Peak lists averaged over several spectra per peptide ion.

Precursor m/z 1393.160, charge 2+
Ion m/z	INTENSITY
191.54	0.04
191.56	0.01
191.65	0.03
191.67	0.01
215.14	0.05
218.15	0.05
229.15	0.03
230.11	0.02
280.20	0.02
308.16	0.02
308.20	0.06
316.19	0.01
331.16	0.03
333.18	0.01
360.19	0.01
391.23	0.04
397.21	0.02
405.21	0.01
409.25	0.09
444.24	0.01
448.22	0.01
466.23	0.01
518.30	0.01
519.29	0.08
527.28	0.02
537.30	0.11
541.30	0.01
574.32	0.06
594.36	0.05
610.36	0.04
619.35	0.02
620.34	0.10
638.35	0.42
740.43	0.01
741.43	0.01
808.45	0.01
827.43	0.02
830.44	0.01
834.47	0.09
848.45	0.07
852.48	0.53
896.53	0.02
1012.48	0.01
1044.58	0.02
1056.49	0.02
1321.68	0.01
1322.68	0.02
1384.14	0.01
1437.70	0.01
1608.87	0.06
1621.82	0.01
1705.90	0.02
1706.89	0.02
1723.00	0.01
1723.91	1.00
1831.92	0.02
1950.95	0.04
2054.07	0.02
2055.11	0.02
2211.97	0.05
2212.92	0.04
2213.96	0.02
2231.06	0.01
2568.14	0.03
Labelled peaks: y2 at 218.15, y3 at 333.18, b4-NH3 at 397.21, y6 at 574.32, y12 at 1321.68, p-H2O²⁺ at 1384.14, b21 at 2211.97, b25 at 2568.14
Likeliest peptide: QAITSAGTGC(cam)M(ox)AALDAERYLDGLADAK (confidence 60%)

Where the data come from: The sample material stems from Escherichia coli. The fragments were produced by HCD.